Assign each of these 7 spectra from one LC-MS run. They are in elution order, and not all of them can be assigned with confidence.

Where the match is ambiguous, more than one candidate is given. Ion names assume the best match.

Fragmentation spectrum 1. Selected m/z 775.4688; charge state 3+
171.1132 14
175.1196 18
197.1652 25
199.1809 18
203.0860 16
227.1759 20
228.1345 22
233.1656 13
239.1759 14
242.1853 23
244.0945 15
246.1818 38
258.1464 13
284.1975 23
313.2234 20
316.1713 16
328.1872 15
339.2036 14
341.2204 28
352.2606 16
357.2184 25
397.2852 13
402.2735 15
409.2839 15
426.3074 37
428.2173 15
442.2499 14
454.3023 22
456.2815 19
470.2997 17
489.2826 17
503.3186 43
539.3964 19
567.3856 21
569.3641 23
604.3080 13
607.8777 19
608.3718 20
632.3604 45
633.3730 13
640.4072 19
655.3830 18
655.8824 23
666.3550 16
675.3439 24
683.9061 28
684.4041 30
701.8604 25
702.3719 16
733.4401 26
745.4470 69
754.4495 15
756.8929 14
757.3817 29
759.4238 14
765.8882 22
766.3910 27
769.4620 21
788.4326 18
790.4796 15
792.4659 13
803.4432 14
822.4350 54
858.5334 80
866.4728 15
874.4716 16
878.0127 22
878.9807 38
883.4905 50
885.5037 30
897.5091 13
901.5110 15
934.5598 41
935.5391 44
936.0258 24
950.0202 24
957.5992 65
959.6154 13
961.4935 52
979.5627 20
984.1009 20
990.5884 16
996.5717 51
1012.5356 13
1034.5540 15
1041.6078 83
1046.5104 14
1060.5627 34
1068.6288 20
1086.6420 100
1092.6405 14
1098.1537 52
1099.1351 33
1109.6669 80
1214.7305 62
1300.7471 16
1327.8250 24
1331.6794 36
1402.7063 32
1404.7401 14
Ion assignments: 246.1818 [y2 +VK]; 402.2735 [y4 +GV]; 503.3186 [y5 +T]; 632.3604 [y6 +E]; 745.4470 [y7 +L]; 858.5334 [y8 +I]; 957.5992 [y9 +V]; 1086.6420 [y10 +E]; 1214.7305 [y11 +K]; 607.8777 [y11^2+]; 1327.8250 [y12 +L]; 878.0127 [y16^2+]; 934.5598 [y17^2+ +I]; 984.1009 [y18^2+ +V]; 1041.6078 [y19^2+ +D]; 1098.1537 [y20^2+ +L]; 242.1853 [b2 +KL]; 357.2184 [b3 +D]; 456.2815 [b4 +V]; 569.3641 [b5 +I]; 640.4072 [b6 +A]; 754.4495 [b7 +N]; 883.4905 [b8 +E]; 442.2499 [b8^2+]; 996.5717 [b9 +L]; 1109.6669 [b10 +L]; 683.9061 [b12^2+ +KE]; 733.4401 [b13^2+ +V]; 470.2997 [y9-H2O^2+]; 1068.6288 [y10-H2O]; 339.2036 [b3-H2O]; 866.4728 [b8-NH3]; 979.5627 [b9-NH3]; 1092.6405 [b10-NH3]; 769.4620 [p-NH3^3+]; 199.1809 [int. LL-CO]; 227.1759 [int. LL]; 244.0945 [int. NE]; 258.1464 [int. KE]; 284.1975 [int. VIA]; 328.1872 [int. LDV]; 428.2173 [int. IANE]; 684.4041 [b12^2+ iso1]
Leading candidate: KLDVIANELLKEVILETGVVK isolated at M+1
ID confidence: 99%
Matched intensity: 54%
Precursor neutral mass: 2323.385 Da (M+1 peak)

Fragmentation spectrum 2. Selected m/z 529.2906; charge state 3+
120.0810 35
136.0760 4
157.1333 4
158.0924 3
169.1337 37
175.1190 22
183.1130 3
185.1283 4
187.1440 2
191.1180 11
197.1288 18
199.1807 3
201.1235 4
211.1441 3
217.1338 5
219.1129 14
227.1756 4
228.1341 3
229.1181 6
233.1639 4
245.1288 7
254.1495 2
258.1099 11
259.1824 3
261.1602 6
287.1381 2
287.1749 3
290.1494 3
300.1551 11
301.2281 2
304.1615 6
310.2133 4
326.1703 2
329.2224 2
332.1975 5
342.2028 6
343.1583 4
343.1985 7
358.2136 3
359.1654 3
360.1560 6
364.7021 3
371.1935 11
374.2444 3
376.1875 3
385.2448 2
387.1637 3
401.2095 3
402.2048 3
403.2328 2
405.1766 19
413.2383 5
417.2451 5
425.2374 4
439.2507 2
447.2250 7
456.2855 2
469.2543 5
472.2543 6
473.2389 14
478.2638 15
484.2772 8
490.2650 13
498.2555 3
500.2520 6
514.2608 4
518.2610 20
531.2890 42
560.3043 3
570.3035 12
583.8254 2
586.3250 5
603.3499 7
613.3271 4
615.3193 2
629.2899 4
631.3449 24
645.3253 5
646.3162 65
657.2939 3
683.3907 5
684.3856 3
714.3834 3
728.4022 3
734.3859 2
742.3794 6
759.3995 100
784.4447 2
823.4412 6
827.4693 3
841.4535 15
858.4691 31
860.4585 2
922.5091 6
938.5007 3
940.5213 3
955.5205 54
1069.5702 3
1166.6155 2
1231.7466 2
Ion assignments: 175.1190 [y1 +R]; 469.2543 [y3 +FF]; 570.3035 [y4 +T]; 683.3907 [y5 +L]; 342.2028 [y5^2+]; 784.4447 [y6 +T]; 841.4535 [y7 +G]; 940.5213 [y8 +V]; 185.1283 [b2 +IA]; 401.2095 [b4 +TD]; 498.2555 [b5 +P]; 645.3253 [b6 +F]; 158.0924 [y1-NH3]; 823.4412 [y7-H2O]; 922.5091 [y8-H2O]; 1069.5702 [y9-H2O]; 1166.6155 [y10-H2O]; 583.8254 [y10-H2O^2+]; 157.1333 [a2]; 120.0810 [immonium F]
Leading candidate: IATDPFVGTLTFFR isolated at M+1
ID confidence: 98%
Matched intensity: 16%
Precursor neutral mass: 1584.850 Da (M+1 peak)

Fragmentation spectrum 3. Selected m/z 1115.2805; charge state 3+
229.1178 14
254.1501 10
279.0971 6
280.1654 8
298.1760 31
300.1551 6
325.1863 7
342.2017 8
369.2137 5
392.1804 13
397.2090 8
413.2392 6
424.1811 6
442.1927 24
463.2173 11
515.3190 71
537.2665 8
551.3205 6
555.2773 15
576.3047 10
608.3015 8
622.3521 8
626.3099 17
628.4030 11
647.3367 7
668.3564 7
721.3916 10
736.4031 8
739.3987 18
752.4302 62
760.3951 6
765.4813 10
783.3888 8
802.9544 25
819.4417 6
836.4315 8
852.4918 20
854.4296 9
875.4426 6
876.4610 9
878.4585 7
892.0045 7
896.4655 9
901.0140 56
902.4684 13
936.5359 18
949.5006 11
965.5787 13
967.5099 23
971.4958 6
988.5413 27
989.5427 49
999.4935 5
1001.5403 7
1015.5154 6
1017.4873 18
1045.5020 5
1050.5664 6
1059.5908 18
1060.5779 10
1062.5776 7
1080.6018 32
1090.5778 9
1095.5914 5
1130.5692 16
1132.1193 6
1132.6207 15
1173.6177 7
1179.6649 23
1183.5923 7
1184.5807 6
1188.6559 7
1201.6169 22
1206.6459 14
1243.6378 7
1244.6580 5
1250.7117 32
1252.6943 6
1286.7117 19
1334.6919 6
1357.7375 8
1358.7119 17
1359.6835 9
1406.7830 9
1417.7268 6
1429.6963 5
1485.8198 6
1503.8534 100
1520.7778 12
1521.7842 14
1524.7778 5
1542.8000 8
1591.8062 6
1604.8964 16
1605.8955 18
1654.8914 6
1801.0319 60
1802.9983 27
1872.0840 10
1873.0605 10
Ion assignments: 515.3190 [y5]; 628.4030 [y6 +I]; 852.4918 [y8 +SH]; 965.5787 [y9 +L]; 1179.6649 [y11 +VD]; 1250.7117 [y12 +A]; 1406.7830 [y14 +GV]; 1503.8534 [y15 +P]; 752.4302 [y15^2+]; 1604.8964 [y16 +T]; 802.9544 [y16^2+]; 1801.0319 [y18 +PV]; 901.0140 [y18^2+]; 936.5359 [y19^2+ +A]; 1132.1193 [y22^2+ +YDL]; 1188.6559 [y23^2+ +L]; 229.1178 [b2 +LD]; 342.2017 [b3 +L]; 668.3564 [b7]; 783.3888 [b8 +D]; 896.4655 [b9 +L]; 967.5099 [b10 +A]; 1080.6018 [b11 +L]; 1542.8000 [b15]; 892.0045 [y18-H2O^2+]; 878.4585 [b9-H2O]; 949.5006 [b10-H2O]; 1062.5776 [b11-H2O]; 1524.7778 [b15-H2O]; 254.1501 [int. PGV]; 279.0971 [int. YD]; 280.1654 [int. PVT-H2O]; 298.1760 [int. PVT]; 300.1551 [int. DLA]; 325.1863 [int. PGVA]; 369.2137 [int. APVT]; 392.1804 [int. LYD]; 397.2090 [int. DLPA]; 413.2392 [int. DLAL]; 442.1927 [int. PAGTD]; 463.2173 [int. ALYD]; 551.3205 [int. PVTPGV]; 555.2773 [int. PAGTDL]; 1132.6207 [y22^2+ iso1]; 1605.8955 [y16 iso1]
Leading candidate: LDLPAGTDLALYDLAPVTPGVAVDLSHIPTAVK isolated at M+1
ID confidence: 99%
Matched intensity: 59%
Precursor neutral mass: 3342.820 Da (M+1 peak)

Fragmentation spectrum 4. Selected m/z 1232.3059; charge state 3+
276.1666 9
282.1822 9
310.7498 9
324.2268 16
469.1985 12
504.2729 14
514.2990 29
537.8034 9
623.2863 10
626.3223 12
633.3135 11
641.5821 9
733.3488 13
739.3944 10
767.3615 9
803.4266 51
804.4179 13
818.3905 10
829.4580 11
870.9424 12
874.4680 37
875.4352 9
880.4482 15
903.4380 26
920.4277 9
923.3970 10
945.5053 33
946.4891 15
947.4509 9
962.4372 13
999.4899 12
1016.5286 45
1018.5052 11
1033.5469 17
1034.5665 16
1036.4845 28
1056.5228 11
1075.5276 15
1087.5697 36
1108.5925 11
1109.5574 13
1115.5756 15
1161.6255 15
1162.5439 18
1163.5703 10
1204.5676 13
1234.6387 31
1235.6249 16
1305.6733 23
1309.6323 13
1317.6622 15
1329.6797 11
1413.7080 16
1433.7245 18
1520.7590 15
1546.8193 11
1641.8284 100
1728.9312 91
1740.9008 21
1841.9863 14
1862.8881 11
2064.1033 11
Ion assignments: 276.1666 [y2 +TR]; 903.4380 [y7]; 1016.5286 [y8 +L]; 1115.5756 [y9 +V]; 1329.6797 [y11 +DV]; 1641.8284 [y14 +PSQ]; 1740.9008 [y15 +V]; 870.9424 [y15^2+]; 2064.1033 [y18 +PII]; 962.4372 [b9]; 1075.5276 [b10 +L]; 1162.5439 [b11 +S]; 999.4899 [y8-NH3]; 324.2268 [int. PII]
Leading candidate: ALMMSTNNVLSPANGEPIIVPSQDVVLGLYYMTR isolated at M+1
ID confidence: 60%
Close rivals: ALMMSTNNVLSPAN[Deamidated]GEPIIVPSQDVVLGLYYMTR [25%]
Precursor neutral mass: 3693.896 Da (M+1 peak)

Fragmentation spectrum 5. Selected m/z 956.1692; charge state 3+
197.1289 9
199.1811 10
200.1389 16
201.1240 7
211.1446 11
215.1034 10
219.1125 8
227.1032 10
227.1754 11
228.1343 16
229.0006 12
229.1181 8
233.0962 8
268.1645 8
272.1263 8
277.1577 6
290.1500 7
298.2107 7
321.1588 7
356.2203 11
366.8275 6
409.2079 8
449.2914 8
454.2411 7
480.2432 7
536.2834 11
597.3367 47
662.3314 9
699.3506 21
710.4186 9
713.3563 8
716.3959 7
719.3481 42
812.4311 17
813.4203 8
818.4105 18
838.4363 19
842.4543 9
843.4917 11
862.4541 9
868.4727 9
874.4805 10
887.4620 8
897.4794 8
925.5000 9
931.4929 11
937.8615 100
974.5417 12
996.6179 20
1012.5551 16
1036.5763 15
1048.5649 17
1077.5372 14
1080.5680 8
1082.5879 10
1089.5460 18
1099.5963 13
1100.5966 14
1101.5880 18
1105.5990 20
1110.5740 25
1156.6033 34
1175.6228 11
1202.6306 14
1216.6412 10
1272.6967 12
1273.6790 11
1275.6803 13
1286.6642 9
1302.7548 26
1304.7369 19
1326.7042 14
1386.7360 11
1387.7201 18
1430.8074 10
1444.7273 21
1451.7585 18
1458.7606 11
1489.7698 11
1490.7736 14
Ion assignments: 290.1500 [y2 +DR]; 536.2834 [y4 +FV]; 699.3506 [y5 +Y]; 812.4311 [y6 +L]; 925.5000 [y7 +L]; 1012.5551 [y8 +S]; 1099.5963 [y9 +S]; 1156.6033 [y10 +G]; 1326.7042 [y12 +GI]; 1489.7698 [y13 +Y]; 1110.5740 [b10]; 1100.5966 [y9 iso1]; 1490.7736 [y13 iso1]
Leading candidate: NQIGPMELNIPAVYGIGSSLLYFVDR
ID confidence: 90%
Precursor mass error: +4.3 ppm
Matched intensity: 18%
Precursor neutral mass: 2865.486 Da

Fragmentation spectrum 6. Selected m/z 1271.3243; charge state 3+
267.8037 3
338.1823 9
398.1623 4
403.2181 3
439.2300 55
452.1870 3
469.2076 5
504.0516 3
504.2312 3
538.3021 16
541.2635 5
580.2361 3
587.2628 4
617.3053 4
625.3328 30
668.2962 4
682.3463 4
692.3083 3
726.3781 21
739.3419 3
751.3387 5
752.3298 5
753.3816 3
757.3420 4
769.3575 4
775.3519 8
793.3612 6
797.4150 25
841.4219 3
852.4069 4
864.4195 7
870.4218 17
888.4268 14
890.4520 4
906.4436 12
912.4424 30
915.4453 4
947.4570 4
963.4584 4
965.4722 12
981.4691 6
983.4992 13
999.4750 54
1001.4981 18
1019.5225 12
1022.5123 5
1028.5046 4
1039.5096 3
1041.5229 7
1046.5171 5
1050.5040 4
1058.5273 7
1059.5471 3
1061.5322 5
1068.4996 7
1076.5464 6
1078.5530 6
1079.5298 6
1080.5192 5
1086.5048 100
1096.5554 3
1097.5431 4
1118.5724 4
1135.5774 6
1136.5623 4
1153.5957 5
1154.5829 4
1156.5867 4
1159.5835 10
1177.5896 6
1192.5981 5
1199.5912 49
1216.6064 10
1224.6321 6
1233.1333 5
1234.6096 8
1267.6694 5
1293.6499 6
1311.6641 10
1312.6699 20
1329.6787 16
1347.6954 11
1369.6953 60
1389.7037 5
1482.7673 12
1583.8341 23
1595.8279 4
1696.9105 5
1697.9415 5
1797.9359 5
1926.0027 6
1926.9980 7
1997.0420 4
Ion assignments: 338.1823 [y2 +YR]; 439.2300 [y3 +T]; 538.3021 [y4 +V]; 625.3328 [y5 +S]; 726.3781 [y6 +T]; 797.4150 [y7 +A]; 1267.6694 [y26^2+]; 403.2181 [b4]
Leading candidate: STITTSDTLNADGTPAANVAGSPVTLGLLSSTATSVTYR isolated at M+1
ID confidence: 50%
Close rivals: STITTSDTLN[Deamidated]ADGTPAANVAGSPVTLGLLSSTATSVTYR [5%]
Precursor neutral mass: 3810.951 Da (M+1 peak)

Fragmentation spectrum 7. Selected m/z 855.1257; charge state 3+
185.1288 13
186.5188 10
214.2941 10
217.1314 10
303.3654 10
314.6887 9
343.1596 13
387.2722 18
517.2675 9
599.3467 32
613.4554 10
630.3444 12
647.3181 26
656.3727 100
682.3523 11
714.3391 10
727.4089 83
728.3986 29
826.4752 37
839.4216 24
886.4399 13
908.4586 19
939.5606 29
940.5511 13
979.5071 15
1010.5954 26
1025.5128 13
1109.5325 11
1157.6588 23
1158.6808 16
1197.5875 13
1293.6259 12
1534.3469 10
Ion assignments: 387.2722 [y3 +VIR]; 599.3467 [y5 +PD]; 656.3727 [y6 +G]; 727.4089 [y7 +A]; 826.4752 [y8 +V]; 939.5606 [y9 +L]; 185.1288 [int. LA]
Leading candidate: ARDFFLAAADQGLM[Oxidation]VLVAGPDVIR isolated at M+2
ID confidence: 90%
Matched intensity: 45%
Precursor neutral mass: 2562.355 Da (M+2 peak)

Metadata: Recorded for this sample: organism: unclassified Chromatiaceae bacterium; strain: isolate SS13; material: cells. Cleaved with trypsin. MS/MS acquired on Q Exactive HF.